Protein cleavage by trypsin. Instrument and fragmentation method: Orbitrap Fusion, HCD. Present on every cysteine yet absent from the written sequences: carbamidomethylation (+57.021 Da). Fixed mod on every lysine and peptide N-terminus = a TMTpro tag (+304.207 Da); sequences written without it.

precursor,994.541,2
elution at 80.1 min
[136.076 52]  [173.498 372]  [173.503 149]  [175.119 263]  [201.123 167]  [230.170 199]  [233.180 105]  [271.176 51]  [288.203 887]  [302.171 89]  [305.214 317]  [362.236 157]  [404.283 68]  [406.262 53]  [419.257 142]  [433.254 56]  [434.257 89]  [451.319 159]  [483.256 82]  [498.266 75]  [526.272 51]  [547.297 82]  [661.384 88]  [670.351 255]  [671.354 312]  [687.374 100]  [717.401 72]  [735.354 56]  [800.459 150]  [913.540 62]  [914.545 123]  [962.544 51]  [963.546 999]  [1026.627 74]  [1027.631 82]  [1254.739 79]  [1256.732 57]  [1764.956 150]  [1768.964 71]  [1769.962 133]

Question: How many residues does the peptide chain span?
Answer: 17 residues.

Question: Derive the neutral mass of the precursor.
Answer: 1987.067 Da, from (m/z − 1.00728) × 2.

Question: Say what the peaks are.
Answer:
mz,ion
175.119,y1
288.203,y2
362.236,b1
419.257,b2
687.374,b6
800.459,b7
913.540,b8
1026.627,b9
1254.739,b11
271.176,y2-NH3
483.256,y4-NH3
670.351,y6-CH4SO
671.354,y12-NH3++
962.544,p-CH4SO++
305.214,intact tag
1027.631,b9 M+1

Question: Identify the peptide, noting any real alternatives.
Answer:
- GGPGGGLIIIDSM(ox)PDIR [0.99]

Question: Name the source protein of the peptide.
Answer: Protein unc-13 homolog A (Unc13a, Q62768), residues 492 to 508.